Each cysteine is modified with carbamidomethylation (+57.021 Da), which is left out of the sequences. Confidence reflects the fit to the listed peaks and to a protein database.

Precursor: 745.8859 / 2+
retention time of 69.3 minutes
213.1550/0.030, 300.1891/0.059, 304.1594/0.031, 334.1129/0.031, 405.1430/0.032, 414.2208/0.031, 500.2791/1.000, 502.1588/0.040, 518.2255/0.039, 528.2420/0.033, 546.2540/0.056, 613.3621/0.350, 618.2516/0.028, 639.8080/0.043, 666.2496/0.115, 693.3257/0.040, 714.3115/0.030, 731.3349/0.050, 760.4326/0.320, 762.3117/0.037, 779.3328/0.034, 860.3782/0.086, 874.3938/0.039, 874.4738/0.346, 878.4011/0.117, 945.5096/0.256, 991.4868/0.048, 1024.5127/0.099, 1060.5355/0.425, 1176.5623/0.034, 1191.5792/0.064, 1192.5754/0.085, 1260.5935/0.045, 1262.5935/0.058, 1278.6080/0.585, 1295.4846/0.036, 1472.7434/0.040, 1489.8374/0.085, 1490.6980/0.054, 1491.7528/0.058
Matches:
- IVSMDANFIPVER, high
Mods: none | Precursor neutral mass: 1489.757 Da
Peak identities:
213.1550/0.030 ?, 300.1891/0.059 b3, 304.1594/0.031 y2, 334.1129/0.031 ?, 405.1430/0.032 int(SMDA), 414.2208/0.031 ?, 500.2791/1.000 y4, 502.1588/0.040 ?, 518.2255/0.039 ?, 528.2420/0.033 b5-H2O, 546.2540/0.056 b5, 613.3621/0.350 y5, 618.2516/0.028 ?, 639.8080/0.043 y11²⁺, 666.2496/0.115 ?, 693.3257/0.040 ?, 714.3115/0.030 b7-NH3, 731.3349/0.050 b7, 760.4326/0.320 y6, 762.3117/0.037 ?, 779.3328/0.034 ?, 860.3782/0.086 ?, 874.3938/0.039 ?, 874.4738/0.346 y7, 878.4011/0.117 b8, 945.5096/0.256 y8, 991.4868/0.048 b9, 1024.5127/0.099 ?, 1060.5355/0.425 y9, 1176.5623/0.034 ?, 1191.5792/0.064 y10, 1192.5754/0.085 y10 M+1, 1260.5935/0.045 y11-H2O, 1262.5935/0.058 ?, 1278.6080/0.585 y11, 1295.4846/0.036 ?, 1472.7434/0.040 ?, 1489.8374/0.085 ?, 1490.6980/0.054 ?, 1491.7528/0.058 ?

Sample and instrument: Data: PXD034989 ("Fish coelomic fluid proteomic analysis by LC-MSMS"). Digestion of the proteins employed trypsin. The mass spectrometer used for acquisition was timsTOF Pro.